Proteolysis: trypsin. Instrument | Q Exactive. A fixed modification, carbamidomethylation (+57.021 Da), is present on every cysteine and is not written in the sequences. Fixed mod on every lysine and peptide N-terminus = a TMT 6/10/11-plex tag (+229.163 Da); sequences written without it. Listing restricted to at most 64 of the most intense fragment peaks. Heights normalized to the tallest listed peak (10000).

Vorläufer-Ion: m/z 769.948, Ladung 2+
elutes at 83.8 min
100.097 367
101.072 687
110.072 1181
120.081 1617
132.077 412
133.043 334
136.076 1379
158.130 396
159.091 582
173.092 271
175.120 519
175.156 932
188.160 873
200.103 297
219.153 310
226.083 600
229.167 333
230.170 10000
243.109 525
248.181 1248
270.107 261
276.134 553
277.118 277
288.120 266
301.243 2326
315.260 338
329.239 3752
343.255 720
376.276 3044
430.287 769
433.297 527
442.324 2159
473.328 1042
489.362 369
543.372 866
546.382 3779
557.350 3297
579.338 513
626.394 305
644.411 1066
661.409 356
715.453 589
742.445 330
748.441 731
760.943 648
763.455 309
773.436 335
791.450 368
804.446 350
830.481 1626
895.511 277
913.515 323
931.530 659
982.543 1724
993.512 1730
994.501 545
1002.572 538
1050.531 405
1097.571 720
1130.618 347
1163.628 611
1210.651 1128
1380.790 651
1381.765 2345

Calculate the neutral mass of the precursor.
1537.881 Da, from (m/z − 1.00728) × 2.

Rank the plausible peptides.
VLN[+0.9840]SFSDGLK
Confidence in the match: 0.99

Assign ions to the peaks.
120.081 [imm F], 230.170 [tag ion], 301.243 [a1+], 329.239 [b1+], 376.276 [y1+], 442.324 [b2+], 489.362 [y2+], 546.382 [y3+], 557.350 [b3+], 661.409 [y4+], 748.441 [y5+], 760.943 [parent-H2O++], 763.455 [a5+], 773.436 [b5-H2O+], 791.450 [b5+], 895.511 [y6+], 982.543 [y7+], 993.512 [b7+], 1050.531 [b8+], 1097.571 [y8+], 1210.651 [y9+]

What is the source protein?
Hemoglobin subunit beta-A/B (HBB, P07412), residues 67 to 76; the same sequence is also encoded elsewhere (other genes: 1).

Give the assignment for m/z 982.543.
That peak, m/z 982.543, is y7+: the last 7 residues (SFSDGLK), charge 1+.

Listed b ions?
b1, b2, b3, b5, b7 and b8.

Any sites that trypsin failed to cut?
None were missed.